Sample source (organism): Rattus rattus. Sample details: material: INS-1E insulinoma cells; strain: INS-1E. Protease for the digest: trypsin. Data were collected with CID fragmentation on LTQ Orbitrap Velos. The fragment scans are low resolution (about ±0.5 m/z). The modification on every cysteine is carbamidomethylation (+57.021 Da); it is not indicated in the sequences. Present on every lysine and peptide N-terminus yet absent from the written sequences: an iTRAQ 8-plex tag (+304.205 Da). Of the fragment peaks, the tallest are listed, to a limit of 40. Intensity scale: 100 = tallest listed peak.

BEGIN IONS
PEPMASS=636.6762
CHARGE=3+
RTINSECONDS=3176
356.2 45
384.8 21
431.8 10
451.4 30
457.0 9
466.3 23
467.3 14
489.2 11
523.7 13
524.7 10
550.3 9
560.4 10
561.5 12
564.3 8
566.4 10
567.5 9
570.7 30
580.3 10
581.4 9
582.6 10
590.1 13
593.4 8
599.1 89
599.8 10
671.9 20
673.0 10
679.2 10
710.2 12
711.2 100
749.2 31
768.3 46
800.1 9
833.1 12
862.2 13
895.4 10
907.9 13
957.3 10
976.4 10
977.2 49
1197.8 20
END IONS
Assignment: SEDILDYGP[Oxidation]FK
Assignment confidence: 75%
Not ruled out: nothing close
Precursor neutral mass: 1907.007 Da
Fragment ions: 711.2 -> y3, 599.1 -> b8^2+, 977.2 -> b6, 768.3 -> y4, 356.2 -> y3^2+, 749.2 -> b4, 451.4 -> y1, 570.7 -> b7^2+, 466.3 -> y5^2+, 384.8 -> y4^2+, 523.7 -> y6^2+, 862.2 -> b5, 489.2 -> b6^2+, 580.3 -> y7^2+, 431.8 -> b5^2+